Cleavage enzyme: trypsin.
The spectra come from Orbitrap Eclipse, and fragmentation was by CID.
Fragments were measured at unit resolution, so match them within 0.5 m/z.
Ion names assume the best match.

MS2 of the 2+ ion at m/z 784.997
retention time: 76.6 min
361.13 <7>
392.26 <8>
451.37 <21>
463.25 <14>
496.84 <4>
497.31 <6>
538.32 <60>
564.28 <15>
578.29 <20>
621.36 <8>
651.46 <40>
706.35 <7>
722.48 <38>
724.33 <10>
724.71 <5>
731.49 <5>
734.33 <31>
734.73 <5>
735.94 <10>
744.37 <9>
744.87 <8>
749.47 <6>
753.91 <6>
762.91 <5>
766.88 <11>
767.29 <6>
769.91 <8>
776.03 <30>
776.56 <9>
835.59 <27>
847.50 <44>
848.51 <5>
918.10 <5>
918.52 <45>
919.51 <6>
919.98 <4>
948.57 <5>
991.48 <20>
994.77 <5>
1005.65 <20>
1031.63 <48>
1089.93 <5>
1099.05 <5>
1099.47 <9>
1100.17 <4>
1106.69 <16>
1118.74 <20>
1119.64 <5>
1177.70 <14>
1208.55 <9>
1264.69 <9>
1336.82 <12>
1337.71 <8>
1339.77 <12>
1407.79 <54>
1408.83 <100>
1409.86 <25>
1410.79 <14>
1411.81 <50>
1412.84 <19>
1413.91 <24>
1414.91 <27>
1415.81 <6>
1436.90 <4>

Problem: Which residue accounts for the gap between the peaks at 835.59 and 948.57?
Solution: The distance between the peaks is 112.98, which fits the residue mass of leucine or isoleucine (L/I), 113.08.

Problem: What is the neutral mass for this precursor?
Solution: Neutral mass: 1567.979 Da; formula: (m/z − 1.00728) × 2.

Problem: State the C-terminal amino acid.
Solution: K (lysine).

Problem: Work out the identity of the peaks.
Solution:
mz,ion
451.37,y1
538.32,y2
651.46,y3
722.48,y4
835.59,y5
948.57,y6
1005.65,y7
1106.69,y8
1177.70,y9
392.26,b1
463.25,b2
564.28,b3
621.36,b4
734.33,b5
847.50,b6
918.52,b7
1031.63,b8
1118.74,b9
706.35,a5
776.03,p-H2O++
848.51,b6 M+1
919.51,b7 M+1
1119.64,b9 M+1

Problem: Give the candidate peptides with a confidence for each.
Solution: (tmtpro)-SATGLLALSK(tmtpro)
Conf.: very strong, 99%